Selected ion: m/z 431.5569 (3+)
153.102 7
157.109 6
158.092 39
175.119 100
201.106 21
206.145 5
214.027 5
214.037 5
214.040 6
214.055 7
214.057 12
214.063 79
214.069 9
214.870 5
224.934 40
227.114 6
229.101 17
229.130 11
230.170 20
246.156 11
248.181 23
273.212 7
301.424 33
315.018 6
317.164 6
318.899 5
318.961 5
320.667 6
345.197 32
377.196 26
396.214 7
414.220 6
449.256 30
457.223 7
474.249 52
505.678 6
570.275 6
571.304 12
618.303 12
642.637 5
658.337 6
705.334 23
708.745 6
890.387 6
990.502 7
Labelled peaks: 157.109 (y1-H2O), 158.092 (y1-NH3), 175.119 (y1), 201.106 (internal-PM-CO), 229.101 (internal-PM), 229.130 (y2-NH3), 230.170 (tag ion), 246.156 (y2), 345.197 (b1), 377.196 (y3), 414.220 (b2-H2O), 457.223 (y4-NH3), 474.249 (y4), 571.304 (b3-NH3), 618.303 (y6), 658.337 (b4-NH3), 705.334 (y7)
Match: [TMT6plex]-DSRSGSPMAR - 99%
Mods: a TMT 6/10/11-plex tag on the N-terminus; Molecular formula: C48[13C]4H90N17[15N]O18S; Monoisotopic mass: 1291.6506 Da; Backbone bonds with an ion: 7 of 9; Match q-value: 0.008; Protein's organism: Mus musculus; Precursor neutral mass: 1291.649 Da; Residues whose order the peaks leave open: S2-R3, G5-S6

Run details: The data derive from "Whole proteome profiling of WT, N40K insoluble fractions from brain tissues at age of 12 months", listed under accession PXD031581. Organism(s): Mus musculus. Proteins were digested with trypsin. These are HCD spectra acquired on Q Exactive HF.